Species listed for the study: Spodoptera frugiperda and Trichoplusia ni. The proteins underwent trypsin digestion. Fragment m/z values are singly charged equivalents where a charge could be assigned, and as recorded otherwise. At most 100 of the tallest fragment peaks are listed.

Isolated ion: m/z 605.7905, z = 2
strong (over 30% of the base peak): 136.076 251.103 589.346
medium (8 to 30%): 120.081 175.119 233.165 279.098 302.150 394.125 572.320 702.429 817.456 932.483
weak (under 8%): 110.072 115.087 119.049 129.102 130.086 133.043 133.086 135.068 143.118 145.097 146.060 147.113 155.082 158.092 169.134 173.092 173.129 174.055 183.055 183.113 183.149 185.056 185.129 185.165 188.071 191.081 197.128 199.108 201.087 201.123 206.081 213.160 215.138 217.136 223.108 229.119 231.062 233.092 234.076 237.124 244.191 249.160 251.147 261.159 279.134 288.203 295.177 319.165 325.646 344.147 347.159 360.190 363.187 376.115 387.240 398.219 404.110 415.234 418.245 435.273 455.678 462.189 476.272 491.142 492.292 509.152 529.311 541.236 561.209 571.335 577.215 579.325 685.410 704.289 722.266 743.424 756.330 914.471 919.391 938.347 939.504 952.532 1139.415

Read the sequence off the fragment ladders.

At charge 2+, a precursor m/z of 605.7905 gives a neutral mass of 1209.566 Da.

y ladder (C-terminus first), start = water + proton (19.018):
y1 175.119: +156.101 = R
y2 288.203: +113.084 = L/I
y3 435.273: +147.070 = F
y4 492.292: +57.019 = G
y5 589.346: +97.054 = P
y6 702.429: +113.083 = L/I
y7 817.456: +115.027 = D
y8 932.483: +115.027 = D
From the last y ion to the whole peptide (MH+): 278.09 = possibly D + Y, or F + M, or M + M(+15.99) (order not shown)

With a proton (1.007) as the starting point, the b ladder from the N-terminus reads:
b2 279.098: +278.091 = possibly D + Y, or F + M, or M + M(+15.99) (order not shown)
b3 394.125: +115.027 = D
b4 509.152: +115.027 = D

The steps fix {278.091}DDLPGFLR, where a mass stands for residues that they leave open. L stands for leucine or isoleucine, which have the same mass.

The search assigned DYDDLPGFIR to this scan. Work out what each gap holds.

278.091 Da is DY, whose residues add up to 278.090.
The peptide's calculated mass is 1209.567 Da.

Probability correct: 0.99
Matched peaks:
120.08 immonium F
136.08 immonium Y
155.08 int(PG)
158.09 y1-NH3
175.12 y1
201.12 int(DL-CO)
229.12 int(DL)
231.06 int(DD)
233.17 int(FI-CO)
251.10 a2
261.16 int(FI)
279.10 b2
288.20 y2
295.18 y5++
302.15 int(PGF)
344.15 int(DDL)
376.12 b3-H2O
394.13 b3
415.23 int(LPGF)
418.25 y3-NH3
435.27 y3
491.14 b4-H2O
492.29 y4
509.15 b4
572.32 y5-NH3
589.35 y5
702.43 y6
817.46 y7
914.47 y8-H2O
932.48 y8